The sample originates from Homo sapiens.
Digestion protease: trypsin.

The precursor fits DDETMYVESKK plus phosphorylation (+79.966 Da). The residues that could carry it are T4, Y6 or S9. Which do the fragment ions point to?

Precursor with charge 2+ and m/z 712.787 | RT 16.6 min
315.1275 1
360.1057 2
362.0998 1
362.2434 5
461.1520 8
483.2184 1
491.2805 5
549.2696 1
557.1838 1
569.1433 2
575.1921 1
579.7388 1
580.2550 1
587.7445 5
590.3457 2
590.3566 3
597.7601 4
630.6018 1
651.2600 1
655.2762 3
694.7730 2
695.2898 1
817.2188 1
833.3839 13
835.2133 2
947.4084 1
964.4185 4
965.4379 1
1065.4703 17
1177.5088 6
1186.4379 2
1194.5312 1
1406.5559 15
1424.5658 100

Take b4 at 461.1520, y6 at 833.3839 and y7 at 964.4185: this evidence fits Y6 and not T4. Y6 fits y3 at 362.2434, y4 at 491.2805 and y5 at 590.3457; the alternative, S9, fails to. The site is Y6, that is, DDETMY[Phospho]VESKK.

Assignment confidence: 99%
Fragment matches:
y3 362.2434
y4 491.2805
y5 590.3457
y6 833.3839
y7 964.4185
y8 1065.4703
y9 1194.5312
y9++ 597.7601
y10++ 655.2762
b3 360.1057
b4 461.1520
b6 835.2133
y7-NH3 947.4084
b6-H2O 817.2188
precursor 1424.5658
internal TMY[Phospho]V 575.1921